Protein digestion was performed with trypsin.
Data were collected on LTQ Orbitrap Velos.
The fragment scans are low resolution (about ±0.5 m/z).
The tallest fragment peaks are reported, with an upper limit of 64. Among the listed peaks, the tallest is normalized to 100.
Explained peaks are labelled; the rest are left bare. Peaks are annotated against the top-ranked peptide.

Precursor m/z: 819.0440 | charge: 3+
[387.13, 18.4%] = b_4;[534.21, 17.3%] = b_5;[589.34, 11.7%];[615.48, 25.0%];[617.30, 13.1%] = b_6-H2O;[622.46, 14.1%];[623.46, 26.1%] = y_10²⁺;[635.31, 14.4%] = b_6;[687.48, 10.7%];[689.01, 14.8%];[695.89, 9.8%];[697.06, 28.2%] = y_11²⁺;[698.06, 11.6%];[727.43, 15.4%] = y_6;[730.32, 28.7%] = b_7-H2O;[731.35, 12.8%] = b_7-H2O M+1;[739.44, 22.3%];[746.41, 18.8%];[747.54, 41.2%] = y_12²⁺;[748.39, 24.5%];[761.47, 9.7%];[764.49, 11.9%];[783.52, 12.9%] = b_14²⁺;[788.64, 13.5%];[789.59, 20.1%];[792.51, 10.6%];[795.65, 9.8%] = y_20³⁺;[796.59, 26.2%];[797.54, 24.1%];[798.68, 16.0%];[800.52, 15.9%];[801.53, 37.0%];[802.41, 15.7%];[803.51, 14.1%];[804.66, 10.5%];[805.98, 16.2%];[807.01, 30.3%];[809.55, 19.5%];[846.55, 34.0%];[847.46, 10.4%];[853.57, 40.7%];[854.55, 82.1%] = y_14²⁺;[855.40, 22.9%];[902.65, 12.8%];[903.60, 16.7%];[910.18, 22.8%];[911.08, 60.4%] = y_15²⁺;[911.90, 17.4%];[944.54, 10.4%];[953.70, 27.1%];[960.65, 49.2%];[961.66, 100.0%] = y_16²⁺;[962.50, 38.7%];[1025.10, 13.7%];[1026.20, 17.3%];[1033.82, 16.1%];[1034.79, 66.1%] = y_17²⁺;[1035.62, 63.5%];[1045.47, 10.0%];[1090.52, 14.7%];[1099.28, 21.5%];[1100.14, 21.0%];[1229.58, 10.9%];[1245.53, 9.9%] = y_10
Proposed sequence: AGEEFTIDVTFPEEYH[Oxidation]AENLK (tentative) or AGEEFTIDVTFP[Oxidation]EEYHAENLK (doubtful)
The peaks do not settle the modification site.
Precursor neutral mass: 2454.110 Da